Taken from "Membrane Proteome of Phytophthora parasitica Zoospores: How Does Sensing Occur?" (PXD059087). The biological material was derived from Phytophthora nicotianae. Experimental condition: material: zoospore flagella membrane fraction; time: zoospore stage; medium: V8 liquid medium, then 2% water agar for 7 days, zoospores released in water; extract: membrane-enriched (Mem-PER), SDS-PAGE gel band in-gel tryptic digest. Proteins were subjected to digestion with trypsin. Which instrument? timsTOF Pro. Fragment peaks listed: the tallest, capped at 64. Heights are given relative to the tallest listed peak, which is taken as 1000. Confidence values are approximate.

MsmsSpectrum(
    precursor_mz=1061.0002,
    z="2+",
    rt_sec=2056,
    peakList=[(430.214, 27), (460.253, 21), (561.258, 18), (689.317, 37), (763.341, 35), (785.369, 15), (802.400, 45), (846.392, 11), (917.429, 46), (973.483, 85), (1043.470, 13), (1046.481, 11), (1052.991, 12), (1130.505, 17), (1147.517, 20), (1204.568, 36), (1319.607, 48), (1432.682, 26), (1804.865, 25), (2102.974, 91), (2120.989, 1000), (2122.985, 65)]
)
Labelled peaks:
p	2120.99
y8	973.48
y12	1319.61
b8	917.43
b7	802.40
b6	689.32
y11	1204.57
y6	763.34
b4	430.21
y13	1432.68
y16	1804.87
y4	460.25
b5	561.26
b11-H2O	1130.51
b7-NH3	785.37
b10-H2O	1043.47
y15^2	846.39
Proposed sequence: ANMLMQLDGSSPIC[Propionamide]EDIGR (favoured)
Neutral mass: 2119.986 Da